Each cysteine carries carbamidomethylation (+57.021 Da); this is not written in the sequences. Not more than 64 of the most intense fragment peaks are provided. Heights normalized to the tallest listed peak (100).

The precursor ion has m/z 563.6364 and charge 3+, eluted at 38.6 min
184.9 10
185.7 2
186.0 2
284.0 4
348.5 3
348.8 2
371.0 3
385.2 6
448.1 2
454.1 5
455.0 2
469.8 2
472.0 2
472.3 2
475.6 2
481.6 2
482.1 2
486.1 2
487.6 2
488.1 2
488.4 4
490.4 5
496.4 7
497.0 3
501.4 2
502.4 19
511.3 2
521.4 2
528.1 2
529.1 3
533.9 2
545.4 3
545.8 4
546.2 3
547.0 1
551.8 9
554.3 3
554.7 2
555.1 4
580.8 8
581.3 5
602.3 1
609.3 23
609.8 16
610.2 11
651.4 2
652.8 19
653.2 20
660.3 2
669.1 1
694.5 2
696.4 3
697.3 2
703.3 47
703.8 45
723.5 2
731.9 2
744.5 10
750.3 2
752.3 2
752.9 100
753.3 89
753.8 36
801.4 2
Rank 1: AIVTSGPTHEPIDPVR (99%)
Mods: none
Share of listed intensity explained: 44%
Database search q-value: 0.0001
Order not shown by the fragments: A1-I2, P7-E10, I12-D13, P14-R16
Ion assignments: 184.9 = b2, 284.0 = b3, 371.0 = y3, 385.2 = b4, 454.1 = b5-H2O, 502.4 = y14+++, 529.1 = b6, 545.8 = b11++, 580.8 = y10++, 609.3 = y11++, 653.2 = y12++, 696.4 = y6, 697.3 = y6 isotope, 703.3 = y13++, 752.9 = y14++

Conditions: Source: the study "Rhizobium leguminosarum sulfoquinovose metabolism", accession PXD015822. The origin of the sample is Rhizobium cf. leguminosarum. Sample conditions: material: whole cell lysate; treatment: sulfoquinovose. The protease here was trypsin. Run on LTQ Orbitrap Elite, fragmented with CID. Fragment masses are of low resolution, good to about 0.5 m/z.